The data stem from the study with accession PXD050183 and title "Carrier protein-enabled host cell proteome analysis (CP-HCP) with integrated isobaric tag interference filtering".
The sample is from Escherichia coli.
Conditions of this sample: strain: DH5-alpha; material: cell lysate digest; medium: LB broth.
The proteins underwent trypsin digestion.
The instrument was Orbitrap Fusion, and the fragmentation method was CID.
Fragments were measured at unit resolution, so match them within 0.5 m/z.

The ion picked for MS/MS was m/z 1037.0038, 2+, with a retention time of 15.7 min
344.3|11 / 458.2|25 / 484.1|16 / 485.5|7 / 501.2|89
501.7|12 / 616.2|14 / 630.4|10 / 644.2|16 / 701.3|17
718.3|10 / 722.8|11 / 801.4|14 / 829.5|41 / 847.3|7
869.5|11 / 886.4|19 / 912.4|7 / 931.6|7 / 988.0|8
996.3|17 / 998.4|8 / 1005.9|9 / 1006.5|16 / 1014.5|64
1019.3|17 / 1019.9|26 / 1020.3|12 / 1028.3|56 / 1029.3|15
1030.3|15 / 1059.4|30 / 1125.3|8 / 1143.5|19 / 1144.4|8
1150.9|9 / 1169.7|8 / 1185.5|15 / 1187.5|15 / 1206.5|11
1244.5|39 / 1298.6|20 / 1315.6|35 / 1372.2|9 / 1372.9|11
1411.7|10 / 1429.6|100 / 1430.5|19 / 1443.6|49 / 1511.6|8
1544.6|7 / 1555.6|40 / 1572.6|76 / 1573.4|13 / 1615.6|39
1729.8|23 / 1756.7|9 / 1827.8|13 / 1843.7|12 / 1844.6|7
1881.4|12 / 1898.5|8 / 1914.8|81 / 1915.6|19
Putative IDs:
1) (tmt)-NNWGQTEQQQEPSAAR | 99%
Molecular formula: C83[13C]4H134N27[15N]O31 | Matched intensity: 67% | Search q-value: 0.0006 | Protein: ATP-dependent protease ATPase subunit HslU (hslU, P0A6H6) | Location: 141-156 | Measured neutral mass: 2071.993 Da | Stretches of unproven order: P12-S13, A15-R16
Identified fragments:
344.3|11 b_1 / 458.2|25 b_2 / 484.1|16 ? / 485.5|7 ? / 501.2|89 y_5
501.7|12 ? / 616.2|14 a_3 / 630.4|10 y_6 / 644.2|16 b_3 / 701.3|17 b_4
718.3|10 ? / 722.8|11 ? / 801.4|14 a_5 / 829.5|41 b_5 / 847.3|7 ?
869.5|11 ? / 886.4|19 y_8 / 912.4|7 b_6-H2O / 931.6|7 ? / 988.0|8 ?
996.3|17 ? / 998.4|8 ? / 1005.9|9 ? / 1006.5|16 ? / 1014.5|64 y_9
1019.3|17 ? / 1019.9|26 ? / 1020.3|12 ? / 1028.3|56 p-H2O++ / 1029.3|15 ?
1030.3|15 ? / 1059.4|30 b_7 / 1125.3|8 ? / 1143.5|19 y_10 / 1144.4|8 y_10 iso1
1150.9|9 ? / 1169.7|8 ? / 1185.5|15 ? / 1187.5|15 b_8 / 1206.5|11 ?
1244.5|39 y_11 / 1298.6|20 b_9-NH3 / 1315.6|35 b_9 / 1372.2|9 ? / 1372.9|11 ?
1411.7|10 y_13-H2O / 1429.6|100 y_13 / 1430.5|19 y_13 iso1 / 1443.6|49 b_10 / 1511.6|8 ?
1544.6|7 a_11 / 1555.6|40 b_11-NH3 / 1572.6|76 b_11 / 1573.4|13 ? / 1615.6|39 y_14
1729.8|23 y_15 / 1756.7|9 b_13 / 1827.8|13 b_14 / 1843.7|12 ? / 1844.6|7 ?
1881.4|12 ? / 1898.5|8 ? / 1914.8|81 ? / 1915.6|19 ?